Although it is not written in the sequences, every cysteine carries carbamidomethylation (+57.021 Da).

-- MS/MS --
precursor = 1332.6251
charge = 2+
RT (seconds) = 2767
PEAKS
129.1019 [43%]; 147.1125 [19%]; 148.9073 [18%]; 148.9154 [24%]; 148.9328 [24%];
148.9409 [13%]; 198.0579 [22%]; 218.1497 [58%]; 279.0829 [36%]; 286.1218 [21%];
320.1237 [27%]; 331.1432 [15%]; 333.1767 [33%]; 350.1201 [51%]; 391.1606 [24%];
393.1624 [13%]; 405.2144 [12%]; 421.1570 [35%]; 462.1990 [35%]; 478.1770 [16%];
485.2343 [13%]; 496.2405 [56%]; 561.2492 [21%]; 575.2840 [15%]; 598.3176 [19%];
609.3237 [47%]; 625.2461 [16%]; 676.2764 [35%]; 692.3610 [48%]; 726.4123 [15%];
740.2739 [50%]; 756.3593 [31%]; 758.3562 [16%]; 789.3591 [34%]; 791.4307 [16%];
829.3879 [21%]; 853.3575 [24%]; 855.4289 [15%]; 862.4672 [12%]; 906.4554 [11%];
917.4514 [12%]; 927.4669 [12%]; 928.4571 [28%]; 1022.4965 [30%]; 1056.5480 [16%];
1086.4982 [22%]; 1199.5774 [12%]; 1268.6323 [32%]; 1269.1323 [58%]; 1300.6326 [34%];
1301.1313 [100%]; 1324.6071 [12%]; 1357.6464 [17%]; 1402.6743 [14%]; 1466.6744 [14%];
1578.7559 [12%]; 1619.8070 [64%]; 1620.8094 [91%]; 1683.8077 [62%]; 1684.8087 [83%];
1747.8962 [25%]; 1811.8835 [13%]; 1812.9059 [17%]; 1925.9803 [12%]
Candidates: {"M[+15.9949]MAAGFDIKPTQSAICAVM[+15.9949]LYDAK": "toss-up", "MM[+15.9949]AAGFDIKPTQSAICAVM[+15.9949]LYDAK": "toss-up"}
Protein: 2-amino-3-ketobutyrate coenzyme A ligase (kbl, A0A2G9II59)
Fragment matches for the leading candidate: 129.1019 is y1-18, 147.1125 is y1, 218.1497 is y2, 279.0829 is b2, 286.1218 is b3-64, 320.1237 is internal GFD, 331.1432 is internal CAV, 333.1767 is y3, 350.1201 is b3, 391.1606 is internal AGFD, 393.1624 is a4, 421.1570 is b4, 478.1770 is b5, 485.2343 is internal PTQSA, 496.2405 is y4, 561.2492 is b6-64, 598.3176 is internal PTQSAI, 609.3237 is y5, 625.2461 is b6, 676.2764 is b7-64, 692.3610 is y6-64, 740.2739 is b7, 756.3593 is y6, 789.3591 is b8-64, 791.4307 is y7-64, 853.3575 is b8, 855.4289 is y7, 862.4672 is y8-64, 906.4554 is y16^2, 917.4514 is b9-64, 1022.4965 is y9-64, 1086.4982 is y9, 1199.5774 is y10, 1300.6326 is p-64^2, 1301.1313 is p-64^2 13C, 1357.6464 is y12, 1578.7559 is b15, 1619.8070 is y15-64, 1620.8094 is y15-64 13C, 1683.8077 is y15, 1684.8087 is y15 13C, 1747.8962 is y16-64

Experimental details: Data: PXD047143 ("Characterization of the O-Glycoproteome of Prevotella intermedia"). The sample material stems from Prevotella intermedia ATCC 25611 = DSM 20706. Sample details: strain: ATCC 25611. Digestion of the proteins employed trypsin. Spectra from Orbitrap Fusion Lumos.